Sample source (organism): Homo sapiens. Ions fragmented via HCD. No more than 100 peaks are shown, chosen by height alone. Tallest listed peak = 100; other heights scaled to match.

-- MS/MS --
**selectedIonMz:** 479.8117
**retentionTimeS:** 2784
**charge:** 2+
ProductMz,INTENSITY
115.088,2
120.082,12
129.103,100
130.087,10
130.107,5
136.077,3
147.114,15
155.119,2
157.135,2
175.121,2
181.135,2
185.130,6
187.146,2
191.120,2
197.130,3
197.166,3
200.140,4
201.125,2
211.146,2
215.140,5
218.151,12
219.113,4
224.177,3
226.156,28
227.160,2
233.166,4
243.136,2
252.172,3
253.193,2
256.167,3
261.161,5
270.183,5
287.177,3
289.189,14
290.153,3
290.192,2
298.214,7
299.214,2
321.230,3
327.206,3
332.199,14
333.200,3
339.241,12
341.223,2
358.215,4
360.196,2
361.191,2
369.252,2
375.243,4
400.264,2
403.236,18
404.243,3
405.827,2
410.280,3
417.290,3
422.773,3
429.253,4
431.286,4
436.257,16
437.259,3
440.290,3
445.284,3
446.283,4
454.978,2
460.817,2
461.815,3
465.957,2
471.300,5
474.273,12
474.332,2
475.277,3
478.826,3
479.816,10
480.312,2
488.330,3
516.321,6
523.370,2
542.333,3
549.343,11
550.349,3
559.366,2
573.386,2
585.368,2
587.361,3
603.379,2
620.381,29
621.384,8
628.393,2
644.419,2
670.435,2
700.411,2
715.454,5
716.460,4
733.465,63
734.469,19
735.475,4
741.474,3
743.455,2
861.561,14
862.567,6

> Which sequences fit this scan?
PKLALFAAK (99%)

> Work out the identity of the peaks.
120.08: F immonium
129.10: y1-H2O
130.09: y1-NH3
130.11: y1-H2O+i
147.11: y1
157.14: internal LA-CO
185.13: internal LA
191.12: internal FA-CO
197.13: b4-NH3^2
200.14: y2-H2O
201.13: y2-NH3
218.15: y2
219.11: internal FA
226.16: b2
227.16: b2+i
233.17: internal LF-CO
261.16: internal LF
289.19: y3
290.15: internal FAA
290.19: y3+i
298.21: internal LAL
299.21: internal LAL+i
321.23: b3-H2O
327.21: b6-NH3^2
332.20: internal ALF
333.20: internal ALF+i
339.24: b3
403.24: internal ALFA
404.24: internal ALFA+i
410.28: b4
422.77: y8-NH3^2
431.29: y8^2
436.26: y4
437.26: y4+i
445.28: internal LALF
471.30: p-NH3^2
549.34: y5
550.35: y5+i
620.38: y6
621.38: y6+i
670.44: b6
733.47: y7
734.47: y7+i
735.48: y7+2i
741.47: b7
861.56: y8
862.57: y8+i

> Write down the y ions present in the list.
y1, y2, y3, y4, y5, y6, y7 and y8.

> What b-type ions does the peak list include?
b2, b3, b4, b6 and b7.

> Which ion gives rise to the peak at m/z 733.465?
Assignment for m/z 733.465: y7, i.e. the last 7 residues (LALFAAK), charge 1+.